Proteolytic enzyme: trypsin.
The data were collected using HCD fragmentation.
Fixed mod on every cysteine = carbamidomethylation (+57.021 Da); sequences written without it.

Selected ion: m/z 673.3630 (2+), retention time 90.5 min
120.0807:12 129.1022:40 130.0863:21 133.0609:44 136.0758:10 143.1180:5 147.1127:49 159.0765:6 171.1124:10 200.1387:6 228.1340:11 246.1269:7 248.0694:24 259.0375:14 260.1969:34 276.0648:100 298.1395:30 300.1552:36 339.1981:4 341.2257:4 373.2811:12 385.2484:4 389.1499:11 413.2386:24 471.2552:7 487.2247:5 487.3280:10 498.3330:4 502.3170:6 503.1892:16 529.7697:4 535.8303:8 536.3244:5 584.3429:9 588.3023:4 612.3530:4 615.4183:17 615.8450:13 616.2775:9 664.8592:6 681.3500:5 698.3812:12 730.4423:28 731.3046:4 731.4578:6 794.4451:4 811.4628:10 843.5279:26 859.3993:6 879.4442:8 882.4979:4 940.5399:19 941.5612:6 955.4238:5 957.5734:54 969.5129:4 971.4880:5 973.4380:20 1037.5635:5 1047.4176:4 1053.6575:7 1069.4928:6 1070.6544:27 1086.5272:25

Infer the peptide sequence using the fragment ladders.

Precursor neutral mass is 1344.711 Da (m/z 673.3630, charge state 2+).

The y ladder begins at 19.018 (water plus a proton) and is read from the C-terminus:
y1 147.1127: +128.0949 = K
y2 260.1969: +113.0842 = L/I
y3 373.2811: +113.0842 = L/I
y4 487.3280: +114.0469 = N
y5 615.4183: +128.0903 = K
y6 730.4423: +115.0240 = D
y7 843.5279: +113.0856 = L/I
y8 957.5734: +114.0455 = N
y9 1070.6544: +113.0810 = L/I
Going from the last y ion to the whole peptide (MH+): 275.06 = a gap, perhaps C(+57.02) + D

Reading the b ions from the N-terminus, with a proton (1.007) as the start:
b2 276.0648: +275.0575 = a gap, perhaps C(+57.02) + D
b3 389.1499: +113.0851 = L/I
b4 503.1892: +114.0393 = N
b5 616.2775: +113.0883 = L/I
b6 731.3046: +115.0271 = D
b7 859.3993: +128.0947 = K
b8 973.4380: +114.0387 = N
b9 1086.5272: +113.0892 = L/I
Subtract the last b ion from the whole peptide (MH+, less water): 241.18 = a gap, perhaps K + L/I

The steps fix {275.0575}LNLDKNLLK, where a mass stands for residues that they leave open. Leu and Ile weigh the same, so both are written L.

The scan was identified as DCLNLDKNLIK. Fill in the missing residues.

Gap 275.0575 -> DC(cam) (275.058)
Whole peptide: calculated 1344.707 Da, measured 1344.711.

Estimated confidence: secure, 99%
Fragment annotation: y1-H2O+ = 129.1022 | y1-NH3+ = 130.0863 | y1+ = 147.1127 | internal LN-CO = 200.1387 | internal LN = 228.1340 | a2+ = 248.0694 | y2+ = 260.1969 | b2+ = 276.0648 | y3+ = 373.2811 | b3+ = 389.1499 | internal NLDK = 471.2552 | b8++ = 487.2247 | y4+ = 487.3280 | b4+ = 503.1892 | y9++ = 535.8303 | y5+ = 615.4183 | y10++ = 615.8450 | b5+ = 616.2775 | y6+ = 730.4423 | b6+ = 731.3046 | y7+ = 843.5279 | b7+ = 859.3993 | y8-NH3+ = 940.5399 | b8-H2O+ = 955.4238 | y8+ = 957.5734 | b8+ = 973.4380 | b9-NH3+ = 1069.4928 | y9+ = 1070.6544 | b9+ = 1086.5272